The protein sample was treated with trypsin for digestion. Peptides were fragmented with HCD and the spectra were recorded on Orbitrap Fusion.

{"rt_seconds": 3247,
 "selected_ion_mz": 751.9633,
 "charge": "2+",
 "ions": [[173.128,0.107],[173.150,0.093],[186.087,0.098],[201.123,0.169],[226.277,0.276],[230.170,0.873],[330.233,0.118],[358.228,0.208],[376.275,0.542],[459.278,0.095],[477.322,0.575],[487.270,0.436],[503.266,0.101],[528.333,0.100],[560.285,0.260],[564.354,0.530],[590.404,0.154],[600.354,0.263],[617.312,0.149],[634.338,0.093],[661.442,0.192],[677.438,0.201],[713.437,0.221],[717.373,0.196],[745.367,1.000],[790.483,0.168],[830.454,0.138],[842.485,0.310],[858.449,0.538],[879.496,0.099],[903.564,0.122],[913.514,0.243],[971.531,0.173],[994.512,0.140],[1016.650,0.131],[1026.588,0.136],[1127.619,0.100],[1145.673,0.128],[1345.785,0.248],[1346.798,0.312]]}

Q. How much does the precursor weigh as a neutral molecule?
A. M = (m/z − 1.00728) × 2 = 1501.912 Da.

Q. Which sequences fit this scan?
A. [TMT6plex]-QELLEALTK[TMT6plex]
Chance of being right: 0.99

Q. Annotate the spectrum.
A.
- 230.170: intact tag
- 330.233: a1
- 358.228: b1
- 376.275: y1
- 459.278: a2
- 477.322: y2
- 487.270: b2
- 590.404: y3
- 600.354: b3
- 661.442: y4
- 713.437: b4
- 790.483: y5
- 842.485: b5
- 903.564: y6
- 913.514: b6
- 1016.650: y7

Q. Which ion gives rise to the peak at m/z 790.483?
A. The ion y5 accounts for m/z 790.483: the last 5 residues (EALTK), charge 1+.